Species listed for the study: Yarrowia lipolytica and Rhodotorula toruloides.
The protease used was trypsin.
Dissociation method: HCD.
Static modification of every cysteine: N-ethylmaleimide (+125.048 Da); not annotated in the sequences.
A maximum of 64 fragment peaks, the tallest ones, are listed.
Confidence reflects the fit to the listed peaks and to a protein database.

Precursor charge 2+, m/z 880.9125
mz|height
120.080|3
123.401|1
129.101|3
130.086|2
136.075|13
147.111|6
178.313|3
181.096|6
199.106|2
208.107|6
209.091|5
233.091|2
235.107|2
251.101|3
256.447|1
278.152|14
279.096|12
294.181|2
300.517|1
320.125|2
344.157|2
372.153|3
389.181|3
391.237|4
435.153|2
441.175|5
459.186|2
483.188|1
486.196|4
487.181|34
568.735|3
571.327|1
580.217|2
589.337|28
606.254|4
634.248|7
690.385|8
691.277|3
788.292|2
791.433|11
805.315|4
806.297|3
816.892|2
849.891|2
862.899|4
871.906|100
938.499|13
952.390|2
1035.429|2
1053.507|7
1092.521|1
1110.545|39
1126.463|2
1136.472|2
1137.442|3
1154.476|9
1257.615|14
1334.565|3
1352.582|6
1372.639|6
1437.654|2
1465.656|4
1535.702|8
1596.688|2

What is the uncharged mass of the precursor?
1759.810 Da, which is the difference m/z − 1.00728 multiplied by 2.

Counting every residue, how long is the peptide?
Peptide length = 15 residues.

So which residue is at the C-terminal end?
Lysine, symbol K.

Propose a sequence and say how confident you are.
QPYDFGDFTTPTIMK
Match confidence: 0.99
Also possible: none found

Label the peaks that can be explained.
imm F 120.08 | y1-H2O+ 129.10 | y1-NH3+ 130.09 | imm Y 136.08 | y1+ 147.11 | internal-TP-H2O 181.10 | internal-TP 199.11 | b2-H2O+ 208.11 | b2-NH3+ 209.09 | internal-YD-CO 251.10 | y2+ 278.15 | internal-YD 279.10 | internal-DFG 320.13 | b3-NH3+ 372.15 | b3+ 389.18 | y3+ 391.24 | internal-DFGD 435.15 | internal-YDFG 483.19 | b4-H2O+ 486.20 | b4-NH3+ 487.18 | y5-H2O+ 571.33 | y5+ 589.34 | b5-NH3+ 634.25 | y6+ 690.39 | b6-NH3+ 691.28 | y7+ 791.43 | b7-H2O+ 805.32 | b7-NH3+ 806.30 | y14++ 816.89 | precursor-H2O++ 871.91 | y8+ 938.50 | b8-H2O+ 952.39 | y10+ 1110.55 | b10-H2O+ 1154.48 | y11+ 1257.62 | b12-H2O+ 1352.58 | y12+ 1372.64 | b13-H2O+ 1465.66 | y13+ 1535.70 | b14-H2O+ 1596.69

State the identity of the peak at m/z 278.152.
m/z: 278.152 | Ion: y2+ | Description: the last 2 residues (MK), charge 1+

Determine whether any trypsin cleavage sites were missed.
The peptide contains none.